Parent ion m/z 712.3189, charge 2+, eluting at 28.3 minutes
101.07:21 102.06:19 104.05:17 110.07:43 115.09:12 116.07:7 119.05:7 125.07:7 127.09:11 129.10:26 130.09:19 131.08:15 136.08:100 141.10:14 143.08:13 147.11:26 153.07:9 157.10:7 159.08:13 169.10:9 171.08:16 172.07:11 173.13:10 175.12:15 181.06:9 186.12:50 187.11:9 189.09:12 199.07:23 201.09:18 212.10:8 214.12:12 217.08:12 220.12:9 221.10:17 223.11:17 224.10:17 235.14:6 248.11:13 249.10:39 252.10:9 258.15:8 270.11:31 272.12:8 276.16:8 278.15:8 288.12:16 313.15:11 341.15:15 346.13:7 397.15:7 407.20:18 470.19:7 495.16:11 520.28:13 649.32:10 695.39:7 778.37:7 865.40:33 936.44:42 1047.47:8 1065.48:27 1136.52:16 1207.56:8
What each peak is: y1 at 147.11 | y2 at 276.16 | y3 at 407.20 | y4 at 520.28 | y5 at 649.32 | y6 at 778.37 | y7 at 865.40 | y8 at 936.44 | y9 at 1065.48 | y10 at 1136.52 | y11 at 1207.56 | b2 at 217.08 | b3 at 288.12 | y1-H2O at 129.10 | y1-NH3 at 130.09 | y2-H2O at 258.15 | y9-H2O at 1047.47 | b2-H2O at 199.07 | b3-H2O at 270.11 | b4-H2O at 341.15 | b5-H2O at 470.19 | a1 at 102.06 | a2 at 189.09 | internal AAE at 272.12 | internal SEE at 346.13 | imm. M at 104.05
Candidate sequences:
1) ESAAEASEELMEK, 99%
Formula: C57H94N14O26S | Calculated monoisotopic mass: 1422.6184 Da | Explained intensity: 41% | Bonds covered: 11 of 12 | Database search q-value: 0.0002 | Neutral mass: 1422.623 Da

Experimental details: The peptides come from proteins digested with trypsin. Fragmentation by HCD.